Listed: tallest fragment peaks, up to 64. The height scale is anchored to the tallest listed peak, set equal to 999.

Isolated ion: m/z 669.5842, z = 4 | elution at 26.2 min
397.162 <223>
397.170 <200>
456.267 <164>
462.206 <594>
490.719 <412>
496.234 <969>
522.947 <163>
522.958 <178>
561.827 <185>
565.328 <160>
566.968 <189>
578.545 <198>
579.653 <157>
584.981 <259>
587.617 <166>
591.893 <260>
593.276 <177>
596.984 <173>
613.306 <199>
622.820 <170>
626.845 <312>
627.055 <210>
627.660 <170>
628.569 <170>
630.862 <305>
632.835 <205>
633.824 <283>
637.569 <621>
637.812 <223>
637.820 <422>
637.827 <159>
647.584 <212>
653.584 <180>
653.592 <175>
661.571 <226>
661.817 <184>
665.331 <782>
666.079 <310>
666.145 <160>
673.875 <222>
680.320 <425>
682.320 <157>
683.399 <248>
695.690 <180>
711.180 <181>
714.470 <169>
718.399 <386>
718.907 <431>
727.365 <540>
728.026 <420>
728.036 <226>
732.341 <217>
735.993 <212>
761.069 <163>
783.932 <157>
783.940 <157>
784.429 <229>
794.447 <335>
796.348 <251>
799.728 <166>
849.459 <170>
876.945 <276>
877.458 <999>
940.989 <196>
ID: AGHMVPSDQGEMALKMM[+15.9949]KLVTKQE
Est. probability: 45%
Next best: AGHMVPSDQGEMALKM[+15.9949]MKLVTKQE 40%
Too few site-determining ions to place the modification firmly.
Protein's organism: Mus musculus
Fragment assignments for the leading candidate: 397.16 = b4+, 462.21 = b9++, 490.72 = b10++, 496.23 = b5+, 522.95 = y13+++, 584.98 = y15+++, 593.28 = b6+, 627.66 = y16+++, 637.57 = y22++++, 637.82 = y22++++ M+1, 653.58 = precursor-CH4SO++++, 665.33 = precursor-NH3++++, 673.88 = y11-H2O++, 680.32 = b7+, 718.40 = y12++, 718.91 = y12++ M+1, 727.37 = y19+++, 783.93 = y13++, 784.43 = y13++ M+1, 876.95 = y15++, 940.99 = y16++

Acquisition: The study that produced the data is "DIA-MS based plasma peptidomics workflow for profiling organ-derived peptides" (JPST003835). Biological source: Mus musculus. Sample conditions: material: liver; extract: endogenous peptide extract. No enzymatic digestion preceded the measurement of these peptides. Spectra from timsTOF HT.